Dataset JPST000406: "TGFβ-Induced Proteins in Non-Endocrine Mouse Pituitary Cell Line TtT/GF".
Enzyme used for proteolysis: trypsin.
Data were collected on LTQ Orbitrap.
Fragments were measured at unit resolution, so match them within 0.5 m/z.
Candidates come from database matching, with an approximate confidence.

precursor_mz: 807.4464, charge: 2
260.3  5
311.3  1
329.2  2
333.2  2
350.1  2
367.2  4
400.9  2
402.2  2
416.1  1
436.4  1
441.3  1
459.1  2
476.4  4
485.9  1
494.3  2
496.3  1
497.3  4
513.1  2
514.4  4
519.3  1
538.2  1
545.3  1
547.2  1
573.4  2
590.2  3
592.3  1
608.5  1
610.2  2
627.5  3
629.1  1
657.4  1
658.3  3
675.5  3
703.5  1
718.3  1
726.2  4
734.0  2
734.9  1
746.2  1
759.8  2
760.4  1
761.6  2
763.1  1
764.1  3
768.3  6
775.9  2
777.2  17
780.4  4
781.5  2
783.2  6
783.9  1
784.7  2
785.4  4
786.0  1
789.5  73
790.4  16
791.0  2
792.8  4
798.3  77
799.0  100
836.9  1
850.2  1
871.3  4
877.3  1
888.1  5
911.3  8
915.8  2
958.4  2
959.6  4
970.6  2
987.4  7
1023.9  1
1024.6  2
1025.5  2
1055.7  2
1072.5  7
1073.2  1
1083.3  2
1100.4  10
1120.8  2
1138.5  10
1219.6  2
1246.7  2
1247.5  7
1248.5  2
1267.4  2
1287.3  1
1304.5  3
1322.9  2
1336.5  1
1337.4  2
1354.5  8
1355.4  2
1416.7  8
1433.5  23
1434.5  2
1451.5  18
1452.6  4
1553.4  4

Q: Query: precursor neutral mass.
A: 1612.878 Da, found by subtracting 1.00728 from the m/z and multiplying the difference by 2.

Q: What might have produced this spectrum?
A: R(+6.02)PSENLGQVLFGER(+6.02)
Posterior probability: 0.99
Alternative assignments: -

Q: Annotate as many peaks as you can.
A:
329.2	b3-18
350.1	y3-17
367.2	y3
590.2	b5
798.3	parent-18^2
871.3	b8-17
888.1	b8
911.3	y8
987.4	b9
1072.5	a10
1100.4	b10
1138.5	y10
1219.6	a11
1247.5	b11
1248.5	b11 isotope
1267.4	y11
1304.5	b12
1354.5	y12
1355.4	y12 isotope
1416.7	b13-17
1433.5	b13
1451.5	y13
1452.6	y13 isotope

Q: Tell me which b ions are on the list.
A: b5, b8, b9, b10, b11, b12 and b13.

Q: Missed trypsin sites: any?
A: None were missed.